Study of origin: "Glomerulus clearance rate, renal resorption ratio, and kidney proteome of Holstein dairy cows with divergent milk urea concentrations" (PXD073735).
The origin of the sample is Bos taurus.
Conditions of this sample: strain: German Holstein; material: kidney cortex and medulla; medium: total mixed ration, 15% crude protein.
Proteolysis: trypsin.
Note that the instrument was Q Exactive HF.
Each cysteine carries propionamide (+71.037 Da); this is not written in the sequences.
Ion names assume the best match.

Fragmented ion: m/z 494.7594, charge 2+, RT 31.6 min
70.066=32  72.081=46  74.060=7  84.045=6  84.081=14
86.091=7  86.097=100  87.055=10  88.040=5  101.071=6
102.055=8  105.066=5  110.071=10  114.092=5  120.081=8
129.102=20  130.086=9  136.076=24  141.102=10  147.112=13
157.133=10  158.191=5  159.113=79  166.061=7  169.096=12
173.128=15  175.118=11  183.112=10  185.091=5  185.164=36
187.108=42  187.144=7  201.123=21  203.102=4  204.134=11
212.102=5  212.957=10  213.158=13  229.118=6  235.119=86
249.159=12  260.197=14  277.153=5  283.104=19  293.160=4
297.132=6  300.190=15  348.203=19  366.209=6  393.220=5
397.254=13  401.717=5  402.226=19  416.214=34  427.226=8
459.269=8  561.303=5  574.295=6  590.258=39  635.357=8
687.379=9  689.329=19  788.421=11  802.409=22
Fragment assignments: [(147.112, "y1"), (204.134, "y2"), (416.214, "y4"), (590.258, "y5"), (689.329, "y6"), (802.409, "y7"), (187.108, "b2"), (300.190, "b3"), (129.102, "y1-H2O"), (130.086, "y1-NH3"), (169.096, "b2-H2O"), (159.113, "a2"), (185.164, "internal-VL-CO"), (213.158, "internal-VL"), (70.066, "imm. P"), (72.081, "imm. V"), (84.081, "imm. K-NH3"), (86.097, "imm. L/I"), (88.040, "imm. D")]
ID: SVLVCPDGK
How sure: 0.99
Other possibilities: n/a
Modified residues: only the fixed ones | Formula: C42H73N11O14S | Matched intensity: 53% | Bond coverage: 6 of 8 | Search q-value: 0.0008 | Observed mass: 987.504 Da | Residues whose order the peaks leave open: S1-V2, P6-D7